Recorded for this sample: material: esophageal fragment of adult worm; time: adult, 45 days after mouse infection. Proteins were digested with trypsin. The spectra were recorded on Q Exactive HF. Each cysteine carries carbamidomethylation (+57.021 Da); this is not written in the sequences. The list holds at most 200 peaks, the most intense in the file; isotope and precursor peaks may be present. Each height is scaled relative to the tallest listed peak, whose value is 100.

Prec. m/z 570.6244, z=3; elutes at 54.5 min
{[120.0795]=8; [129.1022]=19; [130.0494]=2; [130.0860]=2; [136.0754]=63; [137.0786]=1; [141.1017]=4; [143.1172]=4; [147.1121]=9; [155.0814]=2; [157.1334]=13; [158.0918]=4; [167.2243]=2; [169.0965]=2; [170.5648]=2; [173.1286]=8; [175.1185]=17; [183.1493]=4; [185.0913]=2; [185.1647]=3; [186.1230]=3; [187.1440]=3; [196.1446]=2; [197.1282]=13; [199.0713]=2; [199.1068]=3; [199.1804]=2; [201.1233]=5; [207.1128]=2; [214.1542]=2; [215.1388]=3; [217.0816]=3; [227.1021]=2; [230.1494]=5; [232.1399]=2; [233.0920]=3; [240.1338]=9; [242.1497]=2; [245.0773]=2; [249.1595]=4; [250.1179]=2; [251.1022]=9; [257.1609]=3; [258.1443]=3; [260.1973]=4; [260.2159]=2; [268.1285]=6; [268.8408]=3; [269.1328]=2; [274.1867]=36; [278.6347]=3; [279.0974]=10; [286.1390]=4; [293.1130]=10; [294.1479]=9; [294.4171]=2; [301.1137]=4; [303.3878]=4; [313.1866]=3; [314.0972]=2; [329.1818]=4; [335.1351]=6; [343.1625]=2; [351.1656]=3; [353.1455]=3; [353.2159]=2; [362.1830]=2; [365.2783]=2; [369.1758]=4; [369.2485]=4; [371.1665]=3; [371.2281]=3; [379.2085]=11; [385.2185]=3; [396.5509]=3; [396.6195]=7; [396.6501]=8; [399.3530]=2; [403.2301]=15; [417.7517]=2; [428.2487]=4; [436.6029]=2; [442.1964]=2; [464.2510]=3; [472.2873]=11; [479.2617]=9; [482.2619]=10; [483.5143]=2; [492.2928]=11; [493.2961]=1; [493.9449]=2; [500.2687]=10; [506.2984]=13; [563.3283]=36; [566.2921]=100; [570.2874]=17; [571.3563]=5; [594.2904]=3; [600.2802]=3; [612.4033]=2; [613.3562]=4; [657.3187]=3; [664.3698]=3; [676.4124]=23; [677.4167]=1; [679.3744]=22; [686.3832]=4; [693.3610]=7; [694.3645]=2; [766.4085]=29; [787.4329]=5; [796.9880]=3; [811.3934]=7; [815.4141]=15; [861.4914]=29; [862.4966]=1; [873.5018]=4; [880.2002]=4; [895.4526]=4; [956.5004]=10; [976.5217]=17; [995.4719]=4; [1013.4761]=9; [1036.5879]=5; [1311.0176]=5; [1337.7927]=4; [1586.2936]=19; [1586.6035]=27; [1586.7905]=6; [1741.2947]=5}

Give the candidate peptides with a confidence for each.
{"LPSTTLSDESIYEVR": "98%"}

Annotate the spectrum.
m/z 175.1185: y1
m/z 274.1867: y2
m/z 403.2301: y3
m/z 566.2921: y4
m/z 679.3744: y5
m/z 766.4085: y6
m/z 895.4526: y7
m/z 500.2687: b5
m/z 613.3562: b6
m/z 815.4141: b8
m/z 158.0918: y1-17
m/z 257.1609: y2-17
m/z 385.2185: y3-18
m/z 482.2619: b5-18
m/z 1013.4761: b10-18
m/z 183.1493: a2
m/z 268.1285: int PST-18
m/z 286.1390: int PST
m/z 136.0754: immonium Y
m/z 137.0786: immonium Y M+1
m/z 269.1328: int PST-18 M+1
Apparently also in the isolation window: YDGQIAIFGR, charge 2, m/z 570.29; its peaks: y2 232.1399, b2 279.0974, y3 379.2085, y4 492.2928, y5 563.3283, y6 676.4124, y8 861.4914, y9 976.5217